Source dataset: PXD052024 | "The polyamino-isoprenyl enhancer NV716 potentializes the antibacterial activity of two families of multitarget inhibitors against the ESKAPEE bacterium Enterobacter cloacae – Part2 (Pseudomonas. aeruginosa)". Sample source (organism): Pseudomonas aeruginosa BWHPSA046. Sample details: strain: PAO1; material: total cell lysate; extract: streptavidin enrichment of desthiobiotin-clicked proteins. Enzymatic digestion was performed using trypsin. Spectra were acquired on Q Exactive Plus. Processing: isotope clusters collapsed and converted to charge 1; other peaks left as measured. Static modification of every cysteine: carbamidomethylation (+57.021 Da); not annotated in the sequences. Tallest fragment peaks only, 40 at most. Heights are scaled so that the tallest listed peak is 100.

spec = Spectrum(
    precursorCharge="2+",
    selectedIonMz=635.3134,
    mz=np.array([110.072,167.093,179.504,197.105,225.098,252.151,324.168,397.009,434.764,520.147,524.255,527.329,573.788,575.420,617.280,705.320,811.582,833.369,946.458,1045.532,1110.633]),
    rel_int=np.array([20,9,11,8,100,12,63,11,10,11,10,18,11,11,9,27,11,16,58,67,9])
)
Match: SHVLQGEDQTR (prob. 0.90)
PTMs: none
Molecular formula: C51H84N18O20
Calculated monoisotopic mass: 1268.6109 Da
Precursor mass error: +1.0 ppm
Matched intensity: 72%
Bond coverage: 4 of 10
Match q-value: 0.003
Order taken from the database: S1-H2, G6-R11
Peak identities:
ion	m/z
y6	705.32
y7 +Q	833.37
y8 +L	946.46
y9 +V	1045.53
b2 +SH	225.10
b3 +V	324.17
a2	197.11
imm. H	110.07